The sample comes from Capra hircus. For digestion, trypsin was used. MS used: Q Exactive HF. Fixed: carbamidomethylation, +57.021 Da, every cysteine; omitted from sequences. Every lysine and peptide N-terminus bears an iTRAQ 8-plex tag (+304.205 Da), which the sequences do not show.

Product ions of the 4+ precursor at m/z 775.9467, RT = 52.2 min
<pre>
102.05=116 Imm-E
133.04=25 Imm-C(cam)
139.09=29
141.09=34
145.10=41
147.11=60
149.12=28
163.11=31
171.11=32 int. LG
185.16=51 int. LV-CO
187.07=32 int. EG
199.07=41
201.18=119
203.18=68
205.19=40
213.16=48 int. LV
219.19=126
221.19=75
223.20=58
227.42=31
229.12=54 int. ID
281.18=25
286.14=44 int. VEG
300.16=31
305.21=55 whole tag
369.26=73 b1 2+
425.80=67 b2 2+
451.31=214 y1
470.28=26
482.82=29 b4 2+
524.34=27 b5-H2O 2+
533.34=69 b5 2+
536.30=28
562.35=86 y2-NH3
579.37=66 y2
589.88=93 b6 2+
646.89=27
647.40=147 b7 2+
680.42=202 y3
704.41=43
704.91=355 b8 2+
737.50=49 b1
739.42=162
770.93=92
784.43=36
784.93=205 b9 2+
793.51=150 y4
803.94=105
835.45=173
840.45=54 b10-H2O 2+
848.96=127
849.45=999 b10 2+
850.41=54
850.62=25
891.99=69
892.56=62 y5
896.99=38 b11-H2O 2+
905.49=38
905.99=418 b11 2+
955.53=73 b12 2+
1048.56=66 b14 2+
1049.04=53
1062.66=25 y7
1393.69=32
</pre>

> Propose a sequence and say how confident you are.
KLGGTIDDCELVEGLVLTQK
Estimated probability: 0.99

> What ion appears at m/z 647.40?
Identity of m/z 647.40: b7 2+ - the first 7 residues (KLGGTID), charge 2+.

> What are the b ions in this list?
b1, b2, b4, b5, b6, b7, b8, b9, b10, b11, b12 and b14.